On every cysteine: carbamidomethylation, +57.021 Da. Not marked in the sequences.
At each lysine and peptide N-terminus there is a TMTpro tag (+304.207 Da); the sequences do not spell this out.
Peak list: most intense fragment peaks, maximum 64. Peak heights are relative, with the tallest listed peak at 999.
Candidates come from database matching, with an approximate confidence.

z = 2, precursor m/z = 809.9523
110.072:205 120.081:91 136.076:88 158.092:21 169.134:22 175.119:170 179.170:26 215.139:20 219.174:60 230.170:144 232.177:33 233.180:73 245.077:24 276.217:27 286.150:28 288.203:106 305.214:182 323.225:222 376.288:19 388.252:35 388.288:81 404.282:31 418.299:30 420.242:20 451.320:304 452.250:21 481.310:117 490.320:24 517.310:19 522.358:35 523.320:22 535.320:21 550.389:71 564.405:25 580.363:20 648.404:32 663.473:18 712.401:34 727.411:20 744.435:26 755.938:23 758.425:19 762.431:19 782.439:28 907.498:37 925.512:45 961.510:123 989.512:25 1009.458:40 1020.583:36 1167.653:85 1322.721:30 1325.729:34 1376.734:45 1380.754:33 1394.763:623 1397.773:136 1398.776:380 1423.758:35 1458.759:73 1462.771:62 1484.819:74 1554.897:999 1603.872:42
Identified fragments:
- y1 +R, 175.119
- y4 +TLQ, 517.310
- y6 +NL, 744.435
- y7 +Y, 907.498
- y8 +L, 1020.583
- y9 +F, 1167.653
- b1 +M(ox), 452.250
- b3 +FL, 712.401
- b5 +YN, 989.512
- y1-17, 158.092
- y2-17, 286.150
- y6-17, 727.411
- b2-64, 535.320
- b3-64, 648.404
- b5-64, 925.512
- a5, 961.510
- immonium F, 120.081
- immonium Y, 136.076
- cleaved tag, 305.214
Best match: M(ox)FLYNLTLQR
Confidence in the match: 90%
Modified residues: oxidation on M1
Molecular formula: C68[13C]7H120N16[15N]2O19S
Mass error: +1.7 ppm
Share of listed intensity explained: 20%
From protein: Splicing factor 3B subunit 3 (SF3B3, A0A9F2WHY8)
Measured neutral mass: 1617.890 Da
Residues the ladder does not order: T7-Q9

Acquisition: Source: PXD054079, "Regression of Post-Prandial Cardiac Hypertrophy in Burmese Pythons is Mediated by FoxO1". Material from Python bivittatus was analysed. The sample: material: heart ventricle tissue; mixed: pooled feeding timepoints (TMT multiplex). enzyme=trypsin. MS/MS acquired on Q Exactive HF-X. The software merged each recognised isotope cluster into one peak at charge 1.